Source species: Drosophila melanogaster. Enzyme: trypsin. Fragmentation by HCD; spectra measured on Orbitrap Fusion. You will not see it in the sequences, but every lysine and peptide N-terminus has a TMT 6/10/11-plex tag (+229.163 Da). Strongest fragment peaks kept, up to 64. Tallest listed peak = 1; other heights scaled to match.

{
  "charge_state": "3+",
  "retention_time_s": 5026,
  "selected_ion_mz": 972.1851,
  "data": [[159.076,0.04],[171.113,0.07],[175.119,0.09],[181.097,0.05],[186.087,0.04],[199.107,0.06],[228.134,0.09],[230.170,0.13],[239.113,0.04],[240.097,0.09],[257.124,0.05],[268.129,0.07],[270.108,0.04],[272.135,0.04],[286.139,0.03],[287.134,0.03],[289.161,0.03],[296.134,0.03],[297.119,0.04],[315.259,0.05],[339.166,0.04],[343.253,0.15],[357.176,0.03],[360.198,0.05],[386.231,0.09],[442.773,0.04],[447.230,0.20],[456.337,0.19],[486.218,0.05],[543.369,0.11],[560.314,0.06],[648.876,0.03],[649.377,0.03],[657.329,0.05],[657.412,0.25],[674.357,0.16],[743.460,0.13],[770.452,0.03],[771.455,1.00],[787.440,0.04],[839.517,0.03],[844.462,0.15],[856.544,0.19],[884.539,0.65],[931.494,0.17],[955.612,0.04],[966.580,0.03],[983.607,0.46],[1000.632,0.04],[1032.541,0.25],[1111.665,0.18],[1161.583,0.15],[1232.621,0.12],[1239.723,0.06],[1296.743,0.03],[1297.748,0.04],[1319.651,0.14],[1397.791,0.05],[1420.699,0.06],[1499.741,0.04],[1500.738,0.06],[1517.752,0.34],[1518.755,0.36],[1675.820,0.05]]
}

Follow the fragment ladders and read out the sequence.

The precursor appears at m/z 972.1851 with charge 3+; its neutral mass is 2913.533 Da.

The y ions, taken from the C-terminus, build up from water plus a proton (19.018):
y1 175.119: +156.101 = R
y2 289.161: +114.042 = N
y3 360.198: +71.037 = A
y4 447.230: +87.032 = S
y5 560.314: +113.084 = L/I
y6 674.357: +114.043 = N
y7 787.440: +113.083 = L/I
y8 844.462: +57.022 = G
y9 931.494: +87.032 = S
y10 1032.541: +101.047 = T
y11 1161.583: +129.042 = E
y12 1232.621: +71.038 = A
y13 1319.651: +87.030 = S
y14 1420.699: +101.048 = T
y15 1517.752: +97.053 = P
y17 1675.820: +158.068 = possibly A + S, or G + T
Gap between the last y ion and the whole peptide (MH+): 1238.72 = residues not identified by this step

From the N-terminus, the b series, with one proton (1.007) as its origin:
b1 343.253: +342.246 = L/I with the terminal +229.16
b2 456.337: +113.084 = L/I
b3 543.369: +87.032 = S
b4 657.412: +114.043 = N
b5 771.455: +114.043 = N
b6 884.539: +113.084 = L/I
b7 983.607: +99.068 = V
b8 1111.665: +128.058 = Q
b9 1239.723: +128.058 = Q
b10 1296.743: +57.020 = G
b11 1397.791: +101.048 = T

matched_peptide = LLSNNIVQQGTPTSAETSGINISANR; calculated_mass = 2913.536 Da. The mass differences alone cannot distinguish L from I.

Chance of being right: 99%
Assigned peaks:
mz,ion
159.076,int GT
171.113,int GI
175.119,y1
181.097,int TP-H2O
186.087,int QG
199.107,int TP
228.134,int NI
230.170,cleaved tag
257.124,int QQ
268.129,int PTS-H2O
272.135,y2-NH3
286.139,int PTS
287.134,int QGT
289.161,y2
315.259,a1
343.253,b1
357.176,int GTPT
360.198,y3
447.230,y4
456.337,b2
486.218,int PTSAE
543.369,b3
560.314,y5
657.329,y6-NH3
657.412,b4
674.357,y6
743.460,a5
771.455,b5
787.440,y7
844.462,y8
856.544,a6
884.539,b6
931.494,y9
955.612,a7
966.580,b7-NH3
983.607,b7
1032.541,y10
1111.665,b8
1161.583,y11
1232.621,y12
1239.723,b9
1296.743,b10
1297.748,b10 M+1
1319.651,y13
1397.791,b11
1420.699,y14
1499.741,y15-H2O
1500.738,y15-NH3
1517.752,y15
1518.755,y15 M+1
1675.820,y17